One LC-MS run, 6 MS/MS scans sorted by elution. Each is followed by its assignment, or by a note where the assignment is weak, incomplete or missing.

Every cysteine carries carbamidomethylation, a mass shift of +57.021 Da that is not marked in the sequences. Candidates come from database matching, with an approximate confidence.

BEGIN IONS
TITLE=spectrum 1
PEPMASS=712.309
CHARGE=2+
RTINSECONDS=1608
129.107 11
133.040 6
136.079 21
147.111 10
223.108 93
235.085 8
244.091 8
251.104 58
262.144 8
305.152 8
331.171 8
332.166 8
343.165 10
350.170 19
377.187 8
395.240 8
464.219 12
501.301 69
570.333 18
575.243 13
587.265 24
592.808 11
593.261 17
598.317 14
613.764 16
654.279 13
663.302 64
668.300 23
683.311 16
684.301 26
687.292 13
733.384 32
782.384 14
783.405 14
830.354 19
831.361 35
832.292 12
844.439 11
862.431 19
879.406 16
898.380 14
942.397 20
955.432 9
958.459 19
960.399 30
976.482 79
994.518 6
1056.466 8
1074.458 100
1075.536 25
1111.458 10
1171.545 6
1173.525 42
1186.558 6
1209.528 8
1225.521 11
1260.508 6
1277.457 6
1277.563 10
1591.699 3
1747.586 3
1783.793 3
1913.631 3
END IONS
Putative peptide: SYVNEYS[+79.9663]PSAVK
Confidence in the match: very high
Competing matches: none
Chemical formula: C60H91N14O24P
Intensity explained: 61%
Backbone bonds with an ion: 7 of 11
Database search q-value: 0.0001
Fragment annotation:
1074.458,y9+
223.108,a2+
976.482,y9-H3PO4+
501.301,y5+
251.104,b2+
1173.525,y10+
831.361,y7+
733.384,y7-H3PO4+
960.399,y8+
1075.536,y10-H3PO4+
587.265,y10++
668.300,y6+
942.397,y8-H2O+
350.170,b3+
862.431,y8-H3PO4+
570.333,y6-H3PO4+
593.261,b5+
575.243,b5-H2O+
464.219,b4+
147.111,y1+
244.091,internal NE
332.166,b3-H2O+

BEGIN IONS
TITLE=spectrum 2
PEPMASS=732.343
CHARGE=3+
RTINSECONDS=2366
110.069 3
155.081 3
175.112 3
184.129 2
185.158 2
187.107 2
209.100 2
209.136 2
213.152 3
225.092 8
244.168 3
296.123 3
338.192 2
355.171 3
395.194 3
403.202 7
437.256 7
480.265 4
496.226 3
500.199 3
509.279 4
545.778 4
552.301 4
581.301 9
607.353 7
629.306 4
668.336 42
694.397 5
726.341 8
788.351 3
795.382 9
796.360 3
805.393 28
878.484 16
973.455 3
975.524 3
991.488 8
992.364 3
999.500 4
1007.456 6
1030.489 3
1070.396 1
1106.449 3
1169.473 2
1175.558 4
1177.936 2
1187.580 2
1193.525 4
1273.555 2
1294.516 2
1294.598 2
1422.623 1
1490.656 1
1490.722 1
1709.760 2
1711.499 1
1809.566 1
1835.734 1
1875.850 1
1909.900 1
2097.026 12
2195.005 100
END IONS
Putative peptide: VLSHAVSES[+79.9663]DVSVHSTFASR
Confidence in the match: moderate
Competing matches: VLSHAVS[+79.9663]ESDVSVHSTFASR (very low)
The fragments leave the site open.
Fragment annotation, taking the likeliest candidate:
2195.005,p+
668.336,y6+
805.393,y7+
581.301,y5+
795.382,y15-H3PO4++
991.488,y9+
726.341,p-H2O+++
607.353,b6+
403.202,y7++
437.256,b4+
694.397,b7+
480.265,y4+
545.778,y10++
999.500,y19-H3PO4++
110.069,imm. H
1187.580,y11-H2O+
1273.555,b12-H2O+

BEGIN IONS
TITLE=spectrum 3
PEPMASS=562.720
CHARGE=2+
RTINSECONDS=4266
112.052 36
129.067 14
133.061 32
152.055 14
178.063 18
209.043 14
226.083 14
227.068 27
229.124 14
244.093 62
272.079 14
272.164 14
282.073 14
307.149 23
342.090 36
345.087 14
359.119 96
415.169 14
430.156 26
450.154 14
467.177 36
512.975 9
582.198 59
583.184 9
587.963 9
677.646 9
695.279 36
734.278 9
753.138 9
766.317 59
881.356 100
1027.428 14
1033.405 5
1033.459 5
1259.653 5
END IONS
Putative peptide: DQDAIDCCK
Confidence in the match: very high
Competing matches: none
Chemical formula: C42H69N13O19S2
Intensity explained: 67%
Backbone bonds with an ion: 6 of 8
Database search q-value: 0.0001
Fragment annotation:
881.356,y7+
359.119,b3+
244.093,b2+
582.198,y4+
766.317,y6+
342.090,b3-NH3+
467.177,y3+
695.279,y5+
227.068,b2-NH3+
430.156,b4+
307.149,y2+
226.083,b2-H2O+
450.154,y3-NH3+

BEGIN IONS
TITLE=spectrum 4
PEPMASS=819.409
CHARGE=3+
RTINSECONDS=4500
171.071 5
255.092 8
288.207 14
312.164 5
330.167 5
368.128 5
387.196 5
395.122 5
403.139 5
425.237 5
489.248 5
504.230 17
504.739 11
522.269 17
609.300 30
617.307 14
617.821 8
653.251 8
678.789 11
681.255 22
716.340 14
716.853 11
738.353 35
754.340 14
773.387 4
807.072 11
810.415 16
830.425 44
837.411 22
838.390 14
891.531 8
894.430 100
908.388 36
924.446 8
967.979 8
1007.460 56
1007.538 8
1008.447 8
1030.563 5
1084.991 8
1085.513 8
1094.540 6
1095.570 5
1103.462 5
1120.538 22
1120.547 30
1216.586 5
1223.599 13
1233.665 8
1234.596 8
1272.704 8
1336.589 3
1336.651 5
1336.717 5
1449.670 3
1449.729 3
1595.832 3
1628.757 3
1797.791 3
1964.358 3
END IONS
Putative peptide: NHGGEDAINVIIESLGVESSM[+15.9949]IR
Confidence in the match: very high
Competing matches: none
Chemical formula: C102H170N30O38S
Intensity explained: 63%
Backbone bonds with an ion: 13 of 22
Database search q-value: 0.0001
Fragment annotation:
894.430,y8+
1007.460,b10+
908.388,b9+
738.353,y6+
609.300,y5+
837.411,y7+
681.255,b7+
1120.538,b11+
522.269,y4+
504.230,b10++
810.415,b16++
288.207,y2+
617.307,b12++
716.340,b14-H2O++
1223.599,y11+
716.853,b14-NH3++
1007.538,y9+
924.446,b18++
967.979,b19++
1084.991,b21++
1094.540,y10+
330.167,internal IES
1216.586,b12-NH3+
1336.651,y12+
773.387,b15-NH3++
1449.670,b14+

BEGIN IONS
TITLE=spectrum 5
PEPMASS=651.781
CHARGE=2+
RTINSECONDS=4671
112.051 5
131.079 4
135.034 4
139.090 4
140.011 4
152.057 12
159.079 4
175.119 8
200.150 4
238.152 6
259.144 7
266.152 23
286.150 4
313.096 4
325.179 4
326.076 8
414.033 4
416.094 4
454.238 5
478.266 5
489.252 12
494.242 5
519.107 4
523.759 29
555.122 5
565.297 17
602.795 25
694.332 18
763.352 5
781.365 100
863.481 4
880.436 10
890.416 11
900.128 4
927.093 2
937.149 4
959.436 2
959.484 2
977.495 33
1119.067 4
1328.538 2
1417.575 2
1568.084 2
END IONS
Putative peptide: SAS[+79.9663]PVSESTTTR
Confidence in the match: very high
Competing matches: none
Chemical formula: C48H84N15O25P
Intensity explained: 68%
Backbone bonds with an ion: 8 of 11
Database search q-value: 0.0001
Fragment annotation:
781.365,y7+
977.495,y9+
523.759,y10-H3PO4++
602.795,p-H3PO4++
694.332,y6+
565.297,y5+
489.252,y9++
880.436,y8+
326.076,b3+
175.119,y1+
259.144,y2-NH3+
478.266,y4+
763.352,y7-H2O+
159.079,b2+
131.079,a2+
959.484,y9-H2O+

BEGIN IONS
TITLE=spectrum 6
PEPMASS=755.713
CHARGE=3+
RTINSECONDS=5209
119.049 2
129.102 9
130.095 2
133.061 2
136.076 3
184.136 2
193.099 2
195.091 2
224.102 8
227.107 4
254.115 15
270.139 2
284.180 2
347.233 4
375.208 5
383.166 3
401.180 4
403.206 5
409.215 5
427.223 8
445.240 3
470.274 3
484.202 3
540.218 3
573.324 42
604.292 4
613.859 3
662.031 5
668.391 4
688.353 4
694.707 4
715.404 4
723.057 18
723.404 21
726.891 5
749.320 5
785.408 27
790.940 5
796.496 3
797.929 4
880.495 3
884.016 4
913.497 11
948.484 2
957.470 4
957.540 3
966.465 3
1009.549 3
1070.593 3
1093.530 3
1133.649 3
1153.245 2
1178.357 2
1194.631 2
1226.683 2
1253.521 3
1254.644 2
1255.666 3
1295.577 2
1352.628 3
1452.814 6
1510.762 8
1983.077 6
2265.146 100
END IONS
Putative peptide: S[+79.9663]PSFSVKPELSIKPDPESLK
Confidence in the match: moderate
Competing matches: SPS[+79.9663]FSVKPELSIKPDPESLK (very low)
The fragments leave the site open.
Fragment annotation, taking the likeliest candidate:
2265.146,p+
573.324,y5+
785.408,y7+
723.057,p-H3PO4+++
254.115,b3-H3PO4+
913.497,y8+
129.102,y1-H2O+
427.223,internal PELS
1983.077,y18-H2O+
1452.814,y13+
726.891,y13++
790.940,y14++
401.180,b4-H3PO4+
797.929,b15-H3PO4++
884.016,y16++
347.233,y3+
688.353,y6+
957.540,y17++
613.859,y11++
1352.628,b12+
1009.549,y9-NH3+
1226.683,y11+

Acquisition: The analysed material came from Arabidopsis thaliana. Phosphopeptide-enriched protein digests from Arabidopsis plants analysed by LC-MS/MS on a TripleTOF 5600. The protease used was trypsin. Acquisition instrument: TripleTOF 5600.